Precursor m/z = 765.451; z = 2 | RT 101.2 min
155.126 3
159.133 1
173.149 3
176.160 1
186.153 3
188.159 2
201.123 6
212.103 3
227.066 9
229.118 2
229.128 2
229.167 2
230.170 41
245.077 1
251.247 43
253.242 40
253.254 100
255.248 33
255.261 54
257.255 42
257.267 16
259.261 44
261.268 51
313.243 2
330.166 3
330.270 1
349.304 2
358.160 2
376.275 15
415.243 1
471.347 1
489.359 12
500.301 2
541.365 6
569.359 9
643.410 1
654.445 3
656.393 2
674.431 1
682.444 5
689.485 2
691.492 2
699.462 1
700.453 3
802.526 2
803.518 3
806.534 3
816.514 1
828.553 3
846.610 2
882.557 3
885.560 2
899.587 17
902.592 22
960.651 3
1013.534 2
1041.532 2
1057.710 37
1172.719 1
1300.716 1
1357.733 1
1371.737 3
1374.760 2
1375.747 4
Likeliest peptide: (ac)-SDIDPNK(tmt)LK(tmt) 0.90
PTMs: acetylation on the N-terminus, a TMT 6/10/11-plex tag on K7 and a TMT 6/10/11-plex tag on K9; Monoisotopic mass: 1528.8867 Da; Intensity explained: 19%; Backbone bonds with an ion: 7 of 8; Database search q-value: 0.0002; Source protein: Heterogeneous nuclear ribonucleoprotein U-like protein 1 (MGAL_10B089237, A0A8B6GMB0); Position in protein: 2-10; Organism: Mytilus galloprovincialis; Observed mass: 1528.887 Da; Order not shown by the fragments: S1-D2
Annotated peaks:
cleaved tag 230.170
y5 1057.710
y1 376.275
y2 489.359
b2-H2O 227.066
a3 330.166
y4 960.651
a7 1013.534
y3 846.610
b7 1041.532
b3 358.160
y7²⁺ 643.410
y2-H2O 471.347
y6 1172.719
b2 245.077

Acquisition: Species of origin: Mytilus galloprovincialis. Sample details: material: oocytes; multiplexed conditions: seawater control, DMSO 1.5 M, ethylene glycol 1.5 M, each cryoprotectant with flash freezing or monitored slow freezing; fraction: 3. Digest: trypsin. Data were collected on LTQ Orbitrap Elite.